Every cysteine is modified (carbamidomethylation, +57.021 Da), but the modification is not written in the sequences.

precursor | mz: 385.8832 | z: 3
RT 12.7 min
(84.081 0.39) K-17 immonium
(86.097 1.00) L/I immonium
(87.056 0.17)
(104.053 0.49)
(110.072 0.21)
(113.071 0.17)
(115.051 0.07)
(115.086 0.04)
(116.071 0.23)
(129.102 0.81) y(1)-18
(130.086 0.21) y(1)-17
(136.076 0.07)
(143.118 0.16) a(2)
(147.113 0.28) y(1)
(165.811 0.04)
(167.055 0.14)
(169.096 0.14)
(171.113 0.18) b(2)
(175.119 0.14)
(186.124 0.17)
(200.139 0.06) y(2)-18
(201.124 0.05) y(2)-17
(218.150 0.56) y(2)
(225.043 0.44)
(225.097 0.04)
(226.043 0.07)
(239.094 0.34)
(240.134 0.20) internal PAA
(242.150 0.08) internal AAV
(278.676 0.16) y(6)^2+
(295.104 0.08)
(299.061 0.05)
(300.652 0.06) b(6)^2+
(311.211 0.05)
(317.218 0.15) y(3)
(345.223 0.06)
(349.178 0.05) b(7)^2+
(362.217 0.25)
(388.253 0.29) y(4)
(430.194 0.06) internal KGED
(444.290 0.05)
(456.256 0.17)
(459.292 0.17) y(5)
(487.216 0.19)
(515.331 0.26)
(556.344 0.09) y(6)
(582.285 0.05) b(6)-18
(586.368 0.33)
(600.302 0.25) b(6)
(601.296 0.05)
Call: LGKGEDPAAVAK 0.99
Modifications: none
Molecular formula: C50H86N14O17
Monoisotopic mass: 1154.6295 Da
Precursor error: -1.5 ppm
Bond coverage: 7 of 11
Taxon: Caulobacter vibrioides
Measured neutral mass: 1154.628 Da
Residues whose order the peaks leave open: L1-G2, K3-D6
Apparently also in the isolation window: GGMTSHAAVVAR, 3+, precursor 386.20. Ions: b(2) 115.051, y(1) 175.119, y(3) 345.223, y(4) 444.290, y(5) 515.331, y(6) 586.368

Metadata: The analysed material came from Caulobacter vibrioides. The sample: strain: NA1000 derivative; material: cells; extract: anti-FLAG co-immunoprecipitation after formaldehyde crosslinking. The protease used was trypsin. The spectra come from Q Exactive Plus, and fragmentation was by HCD.